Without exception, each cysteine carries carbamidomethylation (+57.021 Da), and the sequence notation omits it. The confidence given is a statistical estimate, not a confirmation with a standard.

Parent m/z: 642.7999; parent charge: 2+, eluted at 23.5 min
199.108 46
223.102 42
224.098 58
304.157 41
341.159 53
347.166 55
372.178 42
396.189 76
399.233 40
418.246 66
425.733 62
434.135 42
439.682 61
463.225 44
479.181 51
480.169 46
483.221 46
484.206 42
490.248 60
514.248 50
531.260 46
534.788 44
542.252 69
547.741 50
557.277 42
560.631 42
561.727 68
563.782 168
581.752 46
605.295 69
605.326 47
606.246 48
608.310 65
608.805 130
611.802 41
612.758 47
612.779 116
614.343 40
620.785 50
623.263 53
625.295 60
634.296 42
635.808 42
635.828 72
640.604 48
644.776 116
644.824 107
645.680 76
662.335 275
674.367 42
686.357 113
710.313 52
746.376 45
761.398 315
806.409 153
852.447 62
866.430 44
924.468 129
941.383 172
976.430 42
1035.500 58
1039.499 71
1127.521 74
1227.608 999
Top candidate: GTSDYVATDDLK (confidence 0.90)
Chemical formula: C54H85N13O23
Mass error: -2.2 ppm
Share of listed intensity explained: 18%
Backbone bonds with an ion: 5 of 11
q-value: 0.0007
Source protein: ATP-dependent protease subunit (CCNA_01522, A0A0H3C7K1)
Species: Caulobacter vibrioides
Observed mass: 1283.585 Da
Stretches of unproven order: G1-S3, A7-T8, D9-K12
Peak labels:
490.248 → y_4
605.295 → y_11-H2O(2+)
623.263 → b_6
634.296 → precursor-NH3(2+)
662.335 → y_6
761.398 → y_7
924.468 → y_8
1039.499 → y_9

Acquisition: The sample analysed here came from Caulobacter vibrioides NA1000. The digest was prepared with trypsin. Tandem mass spectra were obtained on timsTOF Pro.